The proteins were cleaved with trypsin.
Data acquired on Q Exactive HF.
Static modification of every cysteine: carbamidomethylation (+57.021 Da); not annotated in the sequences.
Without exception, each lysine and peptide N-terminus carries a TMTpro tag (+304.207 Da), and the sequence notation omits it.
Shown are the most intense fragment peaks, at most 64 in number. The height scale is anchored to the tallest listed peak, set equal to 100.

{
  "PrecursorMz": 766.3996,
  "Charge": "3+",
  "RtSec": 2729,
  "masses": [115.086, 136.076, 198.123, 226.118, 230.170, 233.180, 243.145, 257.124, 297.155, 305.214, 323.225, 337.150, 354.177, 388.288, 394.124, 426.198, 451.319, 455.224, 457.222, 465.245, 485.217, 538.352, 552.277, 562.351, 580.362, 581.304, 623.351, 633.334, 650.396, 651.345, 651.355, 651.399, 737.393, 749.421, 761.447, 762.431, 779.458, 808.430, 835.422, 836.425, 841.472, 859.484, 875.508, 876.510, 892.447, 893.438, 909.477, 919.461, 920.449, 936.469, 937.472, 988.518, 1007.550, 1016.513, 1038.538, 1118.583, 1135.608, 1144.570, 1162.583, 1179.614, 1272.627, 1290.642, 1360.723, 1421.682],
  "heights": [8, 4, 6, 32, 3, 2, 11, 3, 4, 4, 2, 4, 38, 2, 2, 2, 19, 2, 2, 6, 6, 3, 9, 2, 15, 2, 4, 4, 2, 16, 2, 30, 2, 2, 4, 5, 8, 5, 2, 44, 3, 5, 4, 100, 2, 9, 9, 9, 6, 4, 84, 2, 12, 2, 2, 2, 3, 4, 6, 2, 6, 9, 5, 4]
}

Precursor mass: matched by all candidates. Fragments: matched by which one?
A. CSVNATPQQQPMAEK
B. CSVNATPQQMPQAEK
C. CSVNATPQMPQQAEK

Option B, CSVNATPQQMPQAEK.

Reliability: 99%
Marked peaks:
| m/z | ion |
|---|---|
| 198.123 | int(PQ-CO) |
| 226.118 | int(PQ) |
| 257.124 | int(QQ) |
| 297.155 | int(PQA) |
| 305.214 | tag ion |
| 354.177 | int(PQQ) |
| 426.198 | int(PQAE) |
| 451.319 | y1 |
| 455.224 | int(TPQQ) |
| 465.245 | b1 |
| 485.217 | int(PQQM) |
| 552.277 | b2 |
| 562.351 | y2-H2O |
| 580.362 | y2 |
| 623.351 | a3 |
| 633.334 | b3-H2O |
| 651.345 | b3 |
| 651.399 | y3 |
| 761.447 | y4-H2O |
| 762.431 | y4-NH3 |
| 779.458 | y4 |
| 808.430 | a5 |
| 836.425 | b5 |
| 859.484 | y5-NH3 |
| 876.510 | y5 |
| 909.477 | a6 |
| 919.461 | b6-H2O |
| 920.449 | b6-NH3 |
| 937.472 | b6 |
| 1007.550 | y6 |
| 1016.513 | b7-H2O |
| 1118.583 | y7-NH3 |
| 1135.608 | y7 |
| 1144.570 | b8-H2O |
| 1162.583 | b8 |
| 1272.627 | b9-H2O |
| 1290.642 | b9 |
| 1360.723 | y9 |
| 1421.682 | b10 |